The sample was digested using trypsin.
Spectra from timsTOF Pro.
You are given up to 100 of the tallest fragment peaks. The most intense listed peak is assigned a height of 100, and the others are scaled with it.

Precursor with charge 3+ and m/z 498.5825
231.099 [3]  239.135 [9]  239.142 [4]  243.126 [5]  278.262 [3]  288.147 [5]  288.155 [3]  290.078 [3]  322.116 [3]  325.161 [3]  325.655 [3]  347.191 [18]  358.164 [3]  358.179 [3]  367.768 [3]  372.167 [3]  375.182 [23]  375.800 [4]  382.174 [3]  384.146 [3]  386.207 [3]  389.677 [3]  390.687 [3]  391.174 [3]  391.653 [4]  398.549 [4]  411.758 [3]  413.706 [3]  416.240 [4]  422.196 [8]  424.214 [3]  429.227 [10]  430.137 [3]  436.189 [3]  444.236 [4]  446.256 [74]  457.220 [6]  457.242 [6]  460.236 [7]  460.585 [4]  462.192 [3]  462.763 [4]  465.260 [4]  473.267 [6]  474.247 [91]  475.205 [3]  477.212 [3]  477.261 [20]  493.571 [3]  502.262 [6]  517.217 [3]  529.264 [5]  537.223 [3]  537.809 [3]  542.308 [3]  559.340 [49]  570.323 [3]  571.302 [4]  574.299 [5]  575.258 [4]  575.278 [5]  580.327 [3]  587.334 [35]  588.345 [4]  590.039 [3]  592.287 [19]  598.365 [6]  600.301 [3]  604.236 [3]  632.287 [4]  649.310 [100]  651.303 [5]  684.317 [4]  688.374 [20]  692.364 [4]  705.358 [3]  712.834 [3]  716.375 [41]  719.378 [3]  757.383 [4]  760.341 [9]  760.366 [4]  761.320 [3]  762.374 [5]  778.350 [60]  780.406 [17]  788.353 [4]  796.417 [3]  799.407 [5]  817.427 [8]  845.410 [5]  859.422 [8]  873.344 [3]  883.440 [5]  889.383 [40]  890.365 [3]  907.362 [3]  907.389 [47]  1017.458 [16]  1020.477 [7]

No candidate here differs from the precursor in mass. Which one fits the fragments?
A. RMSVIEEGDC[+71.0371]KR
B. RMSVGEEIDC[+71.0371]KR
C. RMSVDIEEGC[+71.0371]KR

Best fit: A
b and y ions matched in the spectrum: 16 for A, 9 for B and 7 for C.

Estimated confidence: very high, 99%
Ions assigned: y_5 = 649.31, b_4 = 474.25, a_4 = 446.26, y_6 = 778.35, a_5 = 559.34, y_7 = 907.39, b_6 = 716.38, y_7-H2O = 889.38, b_5 = 587.33, b_3 = 375.18, y_3 = 477.26, y_4 = 592.29, a_3 = 347.19, b_9 = 1017.46, y_6-H2O = 760.34, y_3++ = 239.14, a_7 = 817.43, y_3-NH3 = 460.24, y_8 = 1020.48, b_4-NH3 = 457.22, b_2 = 288.15, b_7 = 845.41, b_11-H2O++ = 651.30, y_5-NH3 = 632.29, y_4-NH3 = 575.26, y_5++ = 325.16, y_7-NH3 = 890.37, internal DC[+71.0371] = 290.08, y_6++ = 389.68, y_6-NH3 = 761.32